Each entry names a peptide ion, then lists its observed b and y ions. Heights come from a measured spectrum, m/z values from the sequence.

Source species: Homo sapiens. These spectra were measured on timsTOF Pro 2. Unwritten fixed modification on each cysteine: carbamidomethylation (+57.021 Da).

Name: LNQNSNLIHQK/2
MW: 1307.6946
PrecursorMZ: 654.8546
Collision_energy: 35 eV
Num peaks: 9
275.1714 62 y2
356.1928 57 b3
412.2303 70 y3
470.2358 100 b4
557.2678 47 b5
638.3984 58 y5
839.4734 43 y7
953.5163 42 y8
1034.5377 68 b9

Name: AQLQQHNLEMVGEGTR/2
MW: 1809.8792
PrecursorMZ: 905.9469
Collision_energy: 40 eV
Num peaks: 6
276.1666 95 y2
519.2521 68 y5
618.3206 100 y6
820.4060 46 b7
878.4036 18 y8
1370.6481 18 y12

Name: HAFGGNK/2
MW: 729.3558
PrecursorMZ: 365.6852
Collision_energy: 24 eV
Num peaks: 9
261.1557 46 y2
318.1772 55 y3
356.1717 33 b3
375.1987 100 y4
413.1932 45 b4
470.2146 83 b5
522.2671 91 y5
584.2576 42 b6
593.3042 100 y6

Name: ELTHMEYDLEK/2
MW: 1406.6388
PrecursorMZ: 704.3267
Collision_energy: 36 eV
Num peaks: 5
481.2405 80 b4
504.2664 100 y4
612.2810 93 b5
796.3723 17 y6
927.4128 17 y7

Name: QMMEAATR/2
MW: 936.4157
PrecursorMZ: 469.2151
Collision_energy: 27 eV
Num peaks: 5
347.2037 44 y3
418.2408 52 y4
547.2834 56 y5
678.3239 100 y6
809.3644 23 y7

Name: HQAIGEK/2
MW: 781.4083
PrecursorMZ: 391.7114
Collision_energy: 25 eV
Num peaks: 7
333.1768 100 y3
337.1619 62 b3
450.2459 67 b4
507.2674 30 b5
517.2980 32 y5
636.3100 26 b6
645.3566 47 y6

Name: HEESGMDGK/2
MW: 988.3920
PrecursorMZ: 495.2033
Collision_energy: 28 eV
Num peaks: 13
267.1088 94 b2
319.1612 25 y3
396.1514 54 b3
450.2017 54 y4
483.1834 81 b4
507.2232 94 y5
540.2049 88 b5
594.2552 21 y6
671.2454 100 b6
723.2978 83 y7
786.2723 92 b7
843.2938 65 b8
852.3404 62 y8

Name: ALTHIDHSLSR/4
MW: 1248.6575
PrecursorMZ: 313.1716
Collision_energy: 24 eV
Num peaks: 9
262.1510 59 y2
300.1666 57 y5(2+)
375.2350 39 y3
438.2221 12 b8(2+)
462.2671 100 y4
482.7516 33 y8(2+)
599.3260 10 y5
714.3529 61 y6
827.4370 25 y7

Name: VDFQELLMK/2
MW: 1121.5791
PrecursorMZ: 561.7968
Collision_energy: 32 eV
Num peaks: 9
362.1711 44 b3
391.2374 50 y3
490.2296 49 b4
504.3214 34 y4
633.3640 100 y5
732.3563 45 b6
761.4226 60 y6
908.4910 12 y7
1023.5179 48 y8

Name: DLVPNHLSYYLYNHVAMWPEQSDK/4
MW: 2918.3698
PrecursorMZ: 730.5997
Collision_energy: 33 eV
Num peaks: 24
229.1183 52 b2
328.1867 37 b3
349.1718 17 y3
352.1665 42 y6(2+)
445.2061 35 y7(2+)
477.2303 36 y4
606.2729 49 y5
664.3086 6 y11(2+)
703.3257 100 y6
802.8618 22 y13(2+)
859.4037 40 y14(2+)
865.4203 18 b14(2+)
876.4574 14 b8
889.4050 8 y7
914.9545 17 b15(2+)
940.9354 30 y15(2+)
950.4730 38 b16(2+)
1015.9933 26 b17(2+)
1020.4455 26 y8
1022.4671 27 y16(2+)
1065.9832 14 y17(2+)
1091.4827 26 y9
1190.5510 17 y10
1191.0546 9 y19(2+)

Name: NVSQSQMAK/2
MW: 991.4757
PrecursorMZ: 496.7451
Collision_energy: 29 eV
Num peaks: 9
214.1186 9 b2
301.1506 3 b3
349.1904 8 y3
477.2490 16 y4
516.2413 10 b5
564.2810 28 y5
692.3396 21 y6
779.3716 100 y7
878.4400 7 y8

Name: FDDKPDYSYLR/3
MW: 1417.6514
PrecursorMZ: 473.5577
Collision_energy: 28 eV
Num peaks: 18
226.1368 35 y3(2+)
263.1026 29 b2
288.2030 24 y2
359.6558 68 b6(2+)
378.1296 24 b3
451.2664 44 y3
457.2243 43 y7(2+)
506.2245 27 b4
521.2719 59 y8(2+)
538.2984 100 y4
578.7853 32 y9(2+)
603.2773 6 b5
636.2988 48 y10(2+)
701.3617 53 y5
718.3043 15 b6
816.3887 20 y6
913.4414 64 y7
1156.5634 14 y9